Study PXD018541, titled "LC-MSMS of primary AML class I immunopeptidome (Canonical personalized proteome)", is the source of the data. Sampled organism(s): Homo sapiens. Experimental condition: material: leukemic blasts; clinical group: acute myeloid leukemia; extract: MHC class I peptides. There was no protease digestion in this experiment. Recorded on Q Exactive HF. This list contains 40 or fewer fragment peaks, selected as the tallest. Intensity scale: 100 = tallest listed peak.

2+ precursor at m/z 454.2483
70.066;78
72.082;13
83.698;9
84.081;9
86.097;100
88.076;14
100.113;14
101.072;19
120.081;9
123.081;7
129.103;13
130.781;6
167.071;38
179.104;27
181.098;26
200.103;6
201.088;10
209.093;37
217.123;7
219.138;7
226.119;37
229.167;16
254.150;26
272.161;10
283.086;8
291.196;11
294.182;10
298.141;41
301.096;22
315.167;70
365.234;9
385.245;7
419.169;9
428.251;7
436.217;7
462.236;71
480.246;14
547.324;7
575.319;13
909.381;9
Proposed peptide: [-17.0265]-QPLGTLPQA 0.90
Modifications: cyclisation to pyroglutamate on the N-terminus; Chemical formula: C41H66N10O13; Calculated monoisotopic mass: 906.4811 Da; Precursor error: +1.1 ppm; Cleavages seen: 3 of 8; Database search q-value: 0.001; From protein: Poly(U)-binding-splicing factor PUF60 (PUF60, Q9UHX1); Species: Homo sapiens; Precursor neutral mass: 906.482 Da
Assignments: 70.066 is imm P, 86.097 is imm L/I, 101.072 is imm Q, 181.098 is a2, 200.103 is y2-H2O, 201.088 is y2-NH3, 209.093 is b2, 226.119 is int(PQ), 254.150 is int(LGT-H2O), 272.161 is int(LGT), 294.182 is a3, 298.141 is y3-NH3, 315.167 is y3, 385.245 is int(LGTL), 428.251 is y4, 462.236 is b5-H2O, 480.246 is b5, 575.319 is b6-H2O